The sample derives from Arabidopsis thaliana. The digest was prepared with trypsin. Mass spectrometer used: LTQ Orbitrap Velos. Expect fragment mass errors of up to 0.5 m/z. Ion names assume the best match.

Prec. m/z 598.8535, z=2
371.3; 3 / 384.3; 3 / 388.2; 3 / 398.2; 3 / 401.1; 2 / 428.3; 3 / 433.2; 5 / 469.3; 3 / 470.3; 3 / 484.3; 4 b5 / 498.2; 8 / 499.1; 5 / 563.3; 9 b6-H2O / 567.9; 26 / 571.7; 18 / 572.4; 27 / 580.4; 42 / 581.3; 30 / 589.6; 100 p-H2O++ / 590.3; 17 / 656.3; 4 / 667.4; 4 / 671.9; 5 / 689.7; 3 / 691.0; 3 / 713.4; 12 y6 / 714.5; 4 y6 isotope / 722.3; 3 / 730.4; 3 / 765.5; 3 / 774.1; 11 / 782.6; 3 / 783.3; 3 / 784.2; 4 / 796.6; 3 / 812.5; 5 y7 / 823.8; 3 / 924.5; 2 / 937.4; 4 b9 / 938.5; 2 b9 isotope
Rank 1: [-17.0265]-QSVSVPRSLLK (fairly high, 90%)
Modified residues: cyclisation to pyroglutamate on the N-terminus | Chemical formula: C53H93N15O16 | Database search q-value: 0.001 | Protein: Uncharacterized protein (AXX17_At1g73610, A0A178WI03) | Position in protein: 53-63 | Protein's organism: Arabidopsis thaliana | Measured neutral mass: 1195.692 Da